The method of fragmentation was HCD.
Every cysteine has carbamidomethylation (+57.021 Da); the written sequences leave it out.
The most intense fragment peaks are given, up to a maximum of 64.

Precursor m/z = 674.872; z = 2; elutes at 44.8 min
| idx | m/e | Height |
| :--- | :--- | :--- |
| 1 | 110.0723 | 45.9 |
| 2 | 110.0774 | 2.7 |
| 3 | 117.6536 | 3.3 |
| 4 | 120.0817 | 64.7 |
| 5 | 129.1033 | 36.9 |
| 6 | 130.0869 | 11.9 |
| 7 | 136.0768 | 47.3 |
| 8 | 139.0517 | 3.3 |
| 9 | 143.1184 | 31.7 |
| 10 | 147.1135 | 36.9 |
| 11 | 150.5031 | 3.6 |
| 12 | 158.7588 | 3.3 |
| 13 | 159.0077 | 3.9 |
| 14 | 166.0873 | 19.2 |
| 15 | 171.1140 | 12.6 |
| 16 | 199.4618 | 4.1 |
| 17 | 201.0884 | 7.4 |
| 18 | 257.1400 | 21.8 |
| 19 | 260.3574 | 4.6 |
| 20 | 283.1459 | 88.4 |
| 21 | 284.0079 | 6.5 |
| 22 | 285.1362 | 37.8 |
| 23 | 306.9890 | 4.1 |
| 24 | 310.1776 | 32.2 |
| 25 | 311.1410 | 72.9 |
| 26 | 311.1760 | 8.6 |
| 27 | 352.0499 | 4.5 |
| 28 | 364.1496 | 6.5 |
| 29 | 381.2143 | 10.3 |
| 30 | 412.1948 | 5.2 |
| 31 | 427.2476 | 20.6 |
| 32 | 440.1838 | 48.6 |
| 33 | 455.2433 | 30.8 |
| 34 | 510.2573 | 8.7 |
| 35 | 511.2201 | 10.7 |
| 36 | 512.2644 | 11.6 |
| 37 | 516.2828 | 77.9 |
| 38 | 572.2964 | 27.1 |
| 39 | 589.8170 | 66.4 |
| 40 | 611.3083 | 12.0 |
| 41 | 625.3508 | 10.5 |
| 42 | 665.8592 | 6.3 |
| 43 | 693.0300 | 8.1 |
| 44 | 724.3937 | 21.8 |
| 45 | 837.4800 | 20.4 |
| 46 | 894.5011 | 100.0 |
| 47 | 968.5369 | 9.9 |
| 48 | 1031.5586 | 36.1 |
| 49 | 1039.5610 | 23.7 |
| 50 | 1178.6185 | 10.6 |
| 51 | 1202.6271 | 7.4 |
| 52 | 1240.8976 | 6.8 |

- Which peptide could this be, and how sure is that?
  AVFHGLLTEAYK - 99%

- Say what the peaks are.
  110.0723: immonium H; 120.0817: immonium F; 129.1033: y1-H2O; 130.0869: y1-NH3; 136.0768: immonium Y; 143.1184: a2; 147.1135: y1; 171.1140: b2; 201.0884: int EA; 257.1400: int FH-CO; 285.1362: int FH; 310.1776: y2; 364.1496: int EAY; 381.2143: y3; 427.2476: a4; 455.2433: b4; 510.2573: y4; 512.2644: b5; 516.2828: y9++; 589.8170: y10++; 611.3083: y5; 625.3508: b6; 665.8592: prec-H2O++; 724.3937: y6; 837.4800: y7; 894.5011: y8; 968.5369: b9; 1031.5586: y9; 1039.5610: b10; 1178.6185: y10; 1202.6271: b11

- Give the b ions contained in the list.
  b2, b4, b5, b6, b9, b10 and b11.

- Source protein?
  Uncharacterized protein C1orf105 (C1orf105, O95561), residues 150 to 161.